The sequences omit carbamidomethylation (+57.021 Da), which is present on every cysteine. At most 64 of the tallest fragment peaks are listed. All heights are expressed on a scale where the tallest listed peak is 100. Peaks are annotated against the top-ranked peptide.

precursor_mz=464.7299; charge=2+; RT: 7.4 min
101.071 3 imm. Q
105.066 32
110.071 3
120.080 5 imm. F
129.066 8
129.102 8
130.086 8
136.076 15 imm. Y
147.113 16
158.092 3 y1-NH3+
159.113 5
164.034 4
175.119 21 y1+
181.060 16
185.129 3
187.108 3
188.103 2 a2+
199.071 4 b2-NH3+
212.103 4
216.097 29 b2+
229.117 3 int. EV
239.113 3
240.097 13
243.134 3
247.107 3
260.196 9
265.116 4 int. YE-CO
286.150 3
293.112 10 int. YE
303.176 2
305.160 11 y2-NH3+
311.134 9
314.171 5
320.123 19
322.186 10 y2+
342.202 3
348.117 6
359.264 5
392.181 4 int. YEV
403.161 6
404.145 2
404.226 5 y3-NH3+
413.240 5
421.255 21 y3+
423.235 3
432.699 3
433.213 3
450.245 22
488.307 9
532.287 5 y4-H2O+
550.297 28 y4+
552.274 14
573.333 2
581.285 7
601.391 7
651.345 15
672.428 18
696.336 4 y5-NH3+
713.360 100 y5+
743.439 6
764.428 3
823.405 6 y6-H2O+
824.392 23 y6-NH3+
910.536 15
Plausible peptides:
1. SQYEVFR	near certain
Modifications: none; Formula: C42H61N11O13; Share of listed intensity explained: 49%; Precursor neutral mass: 927.445 Da; Order taken from the database: S1-Q2

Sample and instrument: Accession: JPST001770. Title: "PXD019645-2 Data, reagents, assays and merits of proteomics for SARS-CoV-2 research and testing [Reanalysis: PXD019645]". Proteins were cut into peptides with trypsin. For these measurements the instrument was Orbitrap Fusion Lumos.